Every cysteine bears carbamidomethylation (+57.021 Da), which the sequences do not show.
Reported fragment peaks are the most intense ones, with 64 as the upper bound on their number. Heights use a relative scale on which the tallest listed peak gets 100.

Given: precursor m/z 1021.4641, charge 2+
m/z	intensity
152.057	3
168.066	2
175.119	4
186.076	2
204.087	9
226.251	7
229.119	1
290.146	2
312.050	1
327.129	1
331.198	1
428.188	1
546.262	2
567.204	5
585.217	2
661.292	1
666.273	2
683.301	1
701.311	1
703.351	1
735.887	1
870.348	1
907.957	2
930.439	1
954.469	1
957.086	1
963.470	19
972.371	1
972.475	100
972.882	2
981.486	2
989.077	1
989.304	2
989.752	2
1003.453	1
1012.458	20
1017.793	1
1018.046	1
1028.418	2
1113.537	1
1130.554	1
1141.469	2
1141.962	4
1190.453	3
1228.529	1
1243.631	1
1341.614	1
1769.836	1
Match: ESQEQVLSLSAS[Phospho]QREDR
Certainty: fairly confident, 90%
Next best: ESQEQVLSLS[Phospho]ASQREDR (doubtful, 10%)
Theoretical neutral mass: 2040.9113 Da
Precursor error: +1.1 ppm
Share of listed intensity explained: 64%
Observed mass: 2040.914 Da
Order not fixed by the main ion series: E1-V6, S8-L9, S10-A11, Q13-E15
Peak identities, taking the likeliest candidate: 175.12 is y1; 290.15 is y2; 327.13 is b3-18; 585.22 is b5-17; 683.30 is b6-18; 701.31 is b6; 703.35 is y5; 735.89 is y13-98^2; 870.35 is y6; 907.96 is y16-98^2; 930.44 is y8-98; 972.48 is precursor-98^2; 1012.46 is precursor-18^2; 1028.42 is y8; 1130.55 is y10-98; 1228.53 is y10; 1243.63 is y11-98; 1341.61 is y11; 1769.84 is b16-98

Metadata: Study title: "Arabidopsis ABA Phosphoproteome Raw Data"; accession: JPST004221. In terms of species, the sample is from Arabidopsis thaliana. The sample: strain: Col-0; genotype: wild type; material: root; treatment: abscisic acid (ABA); dose: 50 µM; time: 0 min; extract: phosphopeptide enrichment (HAMMOC). Proteins were subjected to digestion with trypsin. Acquisition details: instrument Q Exactive, fragmentation HCD.